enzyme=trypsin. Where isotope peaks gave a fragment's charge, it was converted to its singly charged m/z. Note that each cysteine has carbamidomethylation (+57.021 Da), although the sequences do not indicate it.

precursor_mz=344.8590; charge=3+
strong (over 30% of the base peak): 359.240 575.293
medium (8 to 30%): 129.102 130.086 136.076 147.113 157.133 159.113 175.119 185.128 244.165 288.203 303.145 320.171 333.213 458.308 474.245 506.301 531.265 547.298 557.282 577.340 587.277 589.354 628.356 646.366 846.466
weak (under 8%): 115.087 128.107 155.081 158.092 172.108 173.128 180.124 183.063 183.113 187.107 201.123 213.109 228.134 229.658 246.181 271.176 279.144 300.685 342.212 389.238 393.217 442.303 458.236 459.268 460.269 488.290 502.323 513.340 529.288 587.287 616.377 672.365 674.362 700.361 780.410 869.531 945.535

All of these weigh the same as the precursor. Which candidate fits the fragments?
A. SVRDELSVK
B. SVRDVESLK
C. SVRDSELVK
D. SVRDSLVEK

Answer: A

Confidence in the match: 90%
Fragment annotation: y1-H2O 129.102; y1-NH3 130.086; y1 147.113; a2 159.113; b3(2+) 172.108; b2 187.107; y2 246.181; y3 333.213; b4 458.236; b5 587.277; a6 672.365; b6 700.361; y7 846.466; y8 945.535